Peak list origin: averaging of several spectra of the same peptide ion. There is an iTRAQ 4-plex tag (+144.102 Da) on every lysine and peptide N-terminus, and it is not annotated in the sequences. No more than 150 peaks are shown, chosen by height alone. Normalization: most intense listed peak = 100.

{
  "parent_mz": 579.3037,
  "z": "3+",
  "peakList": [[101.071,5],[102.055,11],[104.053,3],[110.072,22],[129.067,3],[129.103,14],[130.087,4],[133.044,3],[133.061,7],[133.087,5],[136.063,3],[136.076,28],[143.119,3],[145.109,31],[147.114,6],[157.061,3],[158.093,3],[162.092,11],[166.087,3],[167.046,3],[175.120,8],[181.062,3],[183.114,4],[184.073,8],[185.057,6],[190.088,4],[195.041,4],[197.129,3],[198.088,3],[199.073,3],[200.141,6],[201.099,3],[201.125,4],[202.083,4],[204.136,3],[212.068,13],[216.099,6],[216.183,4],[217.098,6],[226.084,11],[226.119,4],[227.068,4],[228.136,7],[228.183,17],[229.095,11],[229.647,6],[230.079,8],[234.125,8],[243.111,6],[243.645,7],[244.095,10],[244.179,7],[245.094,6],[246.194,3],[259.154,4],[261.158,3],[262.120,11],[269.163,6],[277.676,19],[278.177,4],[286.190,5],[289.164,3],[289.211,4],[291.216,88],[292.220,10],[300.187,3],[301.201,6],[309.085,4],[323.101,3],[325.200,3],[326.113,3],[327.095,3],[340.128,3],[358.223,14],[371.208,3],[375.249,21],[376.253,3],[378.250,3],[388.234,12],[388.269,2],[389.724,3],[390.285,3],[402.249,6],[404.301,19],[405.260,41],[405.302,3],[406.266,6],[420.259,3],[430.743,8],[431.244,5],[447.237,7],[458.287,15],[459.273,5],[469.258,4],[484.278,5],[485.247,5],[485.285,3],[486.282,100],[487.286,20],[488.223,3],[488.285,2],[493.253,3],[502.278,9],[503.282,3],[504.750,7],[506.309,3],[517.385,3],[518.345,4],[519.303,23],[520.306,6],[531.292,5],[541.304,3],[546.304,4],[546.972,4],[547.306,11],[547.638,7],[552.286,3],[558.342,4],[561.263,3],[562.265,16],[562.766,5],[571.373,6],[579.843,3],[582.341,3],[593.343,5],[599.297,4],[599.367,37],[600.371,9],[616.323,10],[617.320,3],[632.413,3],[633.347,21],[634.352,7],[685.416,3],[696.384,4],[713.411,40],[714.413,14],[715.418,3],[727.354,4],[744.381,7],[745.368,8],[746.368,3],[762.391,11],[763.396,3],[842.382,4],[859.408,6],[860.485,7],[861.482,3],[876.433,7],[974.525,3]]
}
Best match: VNQINFNENNNK (high, 99%)
Molecular formula: C68[13C]6H118N22[15N]2O24 | Intensity explained: 56% | Bond coverage: 11 of 11 | Order taken from the database: none
Peak annotations:
291.216,y1
405.260,y2
519.303,y3
633.347,y4
762.391,y5
876.433,y6
244.179,b1
358.223,b2
486.282,b3
599.367,b4
713.411,b5
860.485,b6
974.525,b7
388.234,y2-NH3
502.278,y3-NH3
616.323,y4-NH3
744.381,y5-H2O
745.368,y5-NH3
859.408,y6-NH3
469.258,b3-NH3
582.341,b4-NH3
696.384,b5-NH3
216.183,a1
458.287,a3
571.373,a4
685.416,a5
200.141,int(IN-CO)
201.099,int(NN-CO)
216.099,int(NE-CO)
226.084,int(NE-H2O)
228.136,int(IN)
229.095,int(NN)
234.125,int(NF-CO)
243.111,int(NQ)
244.095,int(NE)
262.120,int(NF)
101.071,imm. Q
102.055,imm. E
145.109,tag ion
292.220,y1 iso1
406.266,y2 iso1
487.286,b3 iso1
488.285,b3 iso2
503.282,y3-NH3 iso1
520.306,y3 iso1
600.371,b4 iso1
617.320,y4-NH3 iso1
634.352,y4 iso1
714.413,b5 iso1
715.418,b5 iso2
746.368,y5-NH3 iso1
763.396,y5 iso1
861.482,b6 iso1

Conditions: The biological material was derived from Plasmodium falciparum. For these spectra the fragmentation method was HCD.